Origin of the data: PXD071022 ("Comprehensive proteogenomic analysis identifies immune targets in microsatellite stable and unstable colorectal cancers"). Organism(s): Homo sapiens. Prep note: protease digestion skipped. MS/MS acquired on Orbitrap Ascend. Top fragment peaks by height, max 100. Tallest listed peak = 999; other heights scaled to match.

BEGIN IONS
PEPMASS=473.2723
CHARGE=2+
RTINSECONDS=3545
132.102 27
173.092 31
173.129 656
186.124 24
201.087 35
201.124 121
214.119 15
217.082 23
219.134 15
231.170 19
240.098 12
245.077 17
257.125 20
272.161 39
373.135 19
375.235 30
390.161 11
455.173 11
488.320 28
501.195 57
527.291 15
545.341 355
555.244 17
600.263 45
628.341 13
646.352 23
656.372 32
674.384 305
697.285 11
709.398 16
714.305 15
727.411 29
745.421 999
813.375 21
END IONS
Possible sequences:
1) SLAEGLRTV (90%)
Modified residues: none | Calculated monoisotopic mass: 944.5291 Da | Precursor error: +1.0 ppm | Matched intensity: 87% | Backbone bonds with an ion: 6 of 8 | Measured neutral mass: 944.530 Da
What each peak is:
mz,ion
173.092,AE-CO internal
173.129,a2
201.087,AE internal
201.124,b2
219.134,y2
272.161,b3
375.235,y3
488.320,y4
545.341,y5
656.372,y6-H2O
674.384,y6
709.398,b7-H2O
727.411,b7
745.421,y7